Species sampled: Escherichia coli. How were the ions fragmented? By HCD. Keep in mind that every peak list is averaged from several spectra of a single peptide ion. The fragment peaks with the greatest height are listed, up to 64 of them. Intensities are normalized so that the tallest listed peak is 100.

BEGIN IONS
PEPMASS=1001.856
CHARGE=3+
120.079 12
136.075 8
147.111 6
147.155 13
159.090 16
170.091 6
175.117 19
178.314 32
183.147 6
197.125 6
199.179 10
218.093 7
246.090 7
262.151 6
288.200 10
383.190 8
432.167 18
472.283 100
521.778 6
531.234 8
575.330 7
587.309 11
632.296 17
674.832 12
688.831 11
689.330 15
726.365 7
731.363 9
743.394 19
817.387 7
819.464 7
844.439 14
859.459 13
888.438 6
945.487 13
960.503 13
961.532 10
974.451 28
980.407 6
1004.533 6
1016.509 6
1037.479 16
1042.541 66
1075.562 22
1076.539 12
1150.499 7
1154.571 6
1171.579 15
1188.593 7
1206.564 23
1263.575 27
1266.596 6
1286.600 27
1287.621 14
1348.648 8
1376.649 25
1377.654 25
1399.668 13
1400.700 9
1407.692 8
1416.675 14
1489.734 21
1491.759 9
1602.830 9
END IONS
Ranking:
- LGLCCALIHDPELLILDEPTTGVDPLSR (good, 90%)
Mods: none | Intensity explained: 38% | Bond coverage: 12 of 27 | Species: Escherichia coli
Ion assignments: y1 at 175.117, y2 at 262.151, y4 at 472.283, y5 at 587.309, y7 at 743.394, y8 at 844.439, y9 at 945.487, y10 at 1042.541, y10++ at 521.778, y11 at 1171.579, y12 at 1286.600, y13 at 1399.668, b14 at 1491.759, b16++ at 859.459, y7-NH3 at 726.365, y11-NH3 at 1154.571, y12 13C at 1287.621